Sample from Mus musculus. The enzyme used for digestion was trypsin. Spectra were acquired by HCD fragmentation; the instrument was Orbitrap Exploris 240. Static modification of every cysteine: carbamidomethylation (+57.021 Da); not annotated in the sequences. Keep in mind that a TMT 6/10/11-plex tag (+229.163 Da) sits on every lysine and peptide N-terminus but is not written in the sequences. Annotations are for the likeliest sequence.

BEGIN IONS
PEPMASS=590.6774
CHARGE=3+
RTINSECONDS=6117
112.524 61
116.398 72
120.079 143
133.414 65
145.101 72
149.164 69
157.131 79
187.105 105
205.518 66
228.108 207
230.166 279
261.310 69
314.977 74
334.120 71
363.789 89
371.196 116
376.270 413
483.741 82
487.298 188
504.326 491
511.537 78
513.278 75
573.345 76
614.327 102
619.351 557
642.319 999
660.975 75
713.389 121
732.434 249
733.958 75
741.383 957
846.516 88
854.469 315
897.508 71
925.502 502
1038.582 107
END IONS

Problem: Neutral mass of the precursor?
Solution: A neutral mass of 1769.010 Da follows from (m/z − 1.00728) × 3.

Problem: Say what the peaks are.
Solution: y1+ (376.27), y2+ (504.33), y3+ (619.35), y4+ (732.43), b3+ (513.28), b4+ (642.32), b5+ (741.38), b6+ (854.47), b7+ (925.50), b8+ (1038.58), y2-NH3+ (487.30), a4+ (614.33), a5+ (713.39), a7+ (897.51), whole tag (230.17)

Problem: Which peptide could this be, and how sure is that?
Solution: GPEEVLALIDQK
Est. probability: 99%

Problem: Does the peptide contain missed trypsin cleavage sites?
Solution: None.

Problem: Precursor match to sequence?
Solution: The m/z should be 590.6853 in theory, so the error is -13.4 ppm.

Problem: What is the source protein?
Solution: HAUS augmin-like complex subunit 5 (Haus5, Q9D786), residues 417 to 428.